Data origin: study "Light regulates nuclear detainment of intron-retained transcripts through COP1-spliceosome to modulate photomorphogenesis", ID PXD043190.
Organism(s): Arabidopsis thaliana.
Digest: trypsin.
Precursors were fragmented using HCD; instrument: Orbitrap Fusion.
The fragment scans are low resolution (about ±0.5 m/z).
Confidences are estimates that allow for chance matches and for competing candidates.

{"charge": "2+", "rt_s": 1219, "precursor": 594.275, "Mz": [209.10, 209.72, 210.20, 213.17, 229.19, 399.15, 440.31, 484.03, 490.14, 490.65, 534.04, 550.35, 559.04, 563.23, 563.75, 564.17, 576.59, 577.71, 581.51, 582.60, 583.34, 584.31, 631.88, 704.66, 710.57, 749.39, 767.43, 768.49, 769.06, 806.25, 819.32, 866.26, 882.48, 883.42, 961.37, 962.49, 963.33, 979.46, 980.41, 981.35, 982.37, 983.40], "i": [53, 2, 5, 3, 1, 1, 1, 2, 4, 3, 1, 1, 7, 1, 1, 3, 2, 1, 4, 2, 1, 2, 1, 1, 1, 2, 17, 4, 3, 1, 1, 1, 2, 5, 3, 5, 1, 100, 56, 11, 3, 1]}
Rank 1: AHPDGEYATAR
Assignment confidence: secure
Chemical formula: C50H74N16O18
Calculated monoisotopic mass: 1186.5367 Da
Matched intensity: 81%
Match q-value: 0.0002
Specificity: one end was not made by the enzyme
Ion assignments: 209.10 b2, 490.14 y9++, 559.04 y10++, 581.51 y5, 582.60 y5 isotope, 767.43 y7, 768.49 y7 isotope, 882.48 y8, 961.37 y9-H2O, 962.49 y9-NH3, 963.33 y9-NH3 isotope, 979.46 y9, 980.41 y9 isotope